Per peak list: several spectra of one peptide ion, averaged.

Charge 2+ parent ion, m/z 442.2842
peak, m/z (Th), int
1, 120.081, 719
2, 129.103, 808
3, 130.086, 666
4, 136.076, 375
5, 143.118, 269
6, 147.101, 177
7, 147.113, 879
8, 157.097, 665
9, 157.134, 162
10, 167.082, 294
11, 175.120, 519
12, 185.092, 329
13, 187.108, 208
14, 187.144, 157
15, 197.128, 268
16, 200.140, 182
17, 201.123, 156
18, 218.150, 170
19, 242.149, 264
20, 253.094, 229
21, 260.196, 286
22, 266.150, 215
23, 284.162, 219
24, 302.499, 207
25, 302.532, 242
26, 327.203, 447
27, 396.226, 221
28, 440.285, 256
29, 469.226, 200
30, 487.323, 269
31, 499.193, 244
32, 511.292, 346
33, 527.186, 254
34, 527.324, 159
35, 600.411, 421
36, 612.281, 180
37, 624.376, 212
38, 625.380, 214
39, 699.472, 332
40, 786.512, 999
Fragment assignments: y(1) = 147.113; y(2) = 260.196; y(4) = 487.323; y(5) = 600.411; y(6) = 699.472; y(7) = 786.512; b(2) = 185.092; b(3) = 284.162; b(5) = 511.292; b(6) = 624.376; y(1)-H2O = 129.103; y(1)-NH3 = 130.086; b(2)-H2O = 167.082; b(3)-H2O = 266.150; a(2) = 157.097; internal SV = 187.108; internal VLN = 327.203; internal VLNL = 440.285
Likeliest peptide: PSVLNLIK
Estimated probability: 99%
Lower-ranked matches: none
Mods: none
Share of listed intensity explained: 59%
Bonds covered: 7 of 7
Species: Escherichia coli
Residues the ladder does not order: none

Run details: The biological source of the sample is Escherichia coli. The fragmentation method was HCD.